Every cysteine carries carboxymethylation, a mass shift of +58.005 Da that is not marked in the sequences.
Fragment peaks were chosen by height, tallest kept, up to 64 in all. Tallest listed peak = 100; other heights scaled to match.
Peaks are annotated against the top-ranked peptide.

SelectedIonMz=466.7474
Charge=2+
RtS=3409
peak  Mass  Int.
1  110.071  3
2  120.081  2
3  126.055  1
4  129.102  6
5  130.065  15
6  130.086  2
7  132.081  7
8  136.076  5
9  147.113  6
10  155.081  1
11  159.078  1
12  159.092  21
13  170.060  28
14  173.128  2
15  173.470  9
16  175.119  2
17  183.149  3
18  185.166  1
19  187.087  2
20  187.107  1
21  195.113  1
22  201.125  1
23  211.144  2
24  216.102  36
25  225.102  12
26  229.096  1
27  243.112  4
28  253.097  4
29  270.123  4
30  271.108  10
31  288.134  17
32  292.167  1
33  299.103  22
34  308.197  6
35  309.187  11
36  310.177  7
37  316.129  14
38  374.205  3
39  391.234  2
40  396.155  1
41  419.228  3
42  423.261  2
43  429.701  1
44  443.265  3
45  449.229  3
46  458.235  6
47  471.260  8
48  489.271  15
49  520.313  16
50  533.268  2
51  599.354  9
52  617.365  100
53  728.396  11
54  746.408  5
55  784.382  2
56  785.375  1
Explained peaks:
129.10,y1-H2O
130.09,y1-NH3
136.08,imm Y
147.11,y1
159.09,imm W
183.15,int PL-CO
195.11,int PP
211.14,int PL
288.13,a2
292.17,y2-H2O
308.20,int PPL
309.19,y5++
310.18,y2
316.13,b2
374.21,int PLY
423.26,y3
458.24,precursor-NH3++
471.26,int PPLY
520.31,y4
617.37,y5
728.40,y6-H2O
746.41,y6
First choice: WEPPLYK (prob. 99%)
Theoretical neutral mass: 931.4804 Da
Error: -0.1 ppm
Explained intensity: 54%
Bonds covered: 6 of 6
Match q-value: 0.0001
From protein: Myomesin-3 (MYOM3, A0A4X1VZ22)
Protein positions: 982-988
Protein's organism: Sus scrofa
Stretches of unproven order: none

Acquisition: The sample comes from Sus scrofa. Sample conditions: material: vocal fold; treatment: native (not decellularized). Protease: trypsin. Mass spectrometer: Orbitrap Fusion.